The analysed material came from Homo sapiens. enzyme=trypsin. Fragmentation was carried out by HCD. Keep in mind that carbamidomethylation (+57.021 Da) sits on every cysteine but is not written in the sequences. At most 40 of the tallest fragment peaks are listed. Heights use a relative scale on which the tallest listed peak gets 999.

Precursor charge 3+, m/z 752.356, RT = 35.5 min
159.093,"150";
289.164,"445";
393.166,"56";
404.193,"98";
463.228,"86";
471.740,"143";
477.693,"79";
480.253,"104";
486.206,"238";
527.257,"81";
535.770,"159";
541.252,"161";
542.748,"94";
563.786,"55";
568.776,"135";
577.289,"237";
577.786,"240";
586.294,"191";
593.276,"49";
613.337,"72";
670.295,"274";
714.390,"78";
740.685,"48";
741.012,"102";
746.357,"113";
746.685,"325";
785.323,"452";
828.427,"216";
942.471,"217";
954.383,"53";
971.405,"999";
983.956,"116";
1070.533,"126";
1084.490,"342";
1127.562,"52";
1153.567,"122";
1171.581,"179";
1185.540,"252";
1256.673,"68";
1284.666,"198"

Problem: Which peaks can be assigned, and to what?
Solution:
y2: 289.16
y3: 404.19
y4: 541.25
y5: 670.30
y6: 785.32
y6 2+: 393.17
y7: 971.41
y7 2+: 486.21
y8: 1084.49
y8 2+: 542.75
y9: 1185.54
y9 2+: 593.28
b5: 613.34
b6: 714.39
b7: 828.43
b8: 942.47
b8 2+: 471.74
b9: 1070.53
b9 2+: 535.77
b10: 1171.58
b10 2+: 586.29
b11: 1284.67
b16 2+: 983.96
y7-NH3: 954.38
y7-NH3 2+: 477.69
b8-NH3 2+: 463.23
b9-NH3 2+: 527.26
b10-H2O: 1153.57
b10-H2O 2+: 577.29
b10-NH3 2+: 577.79
a11: 1256.67
precursor-H2O 3+: 746.36
precursor-NH3 3+: 746.69
Imm-W: 159.09

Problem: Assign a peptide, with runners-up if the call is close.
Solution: VLRN[+0.9840]ETNNQTIWDEHDNR (98%)

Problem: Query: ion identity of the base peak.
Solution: What appears at m/z 971.405 is y7, namely the last 7 residues (WDEHDNR), charge 1+.

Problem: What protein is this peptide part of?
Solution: Tektin-2 (TEKT2, Q9UIF3), residues 44 to 61.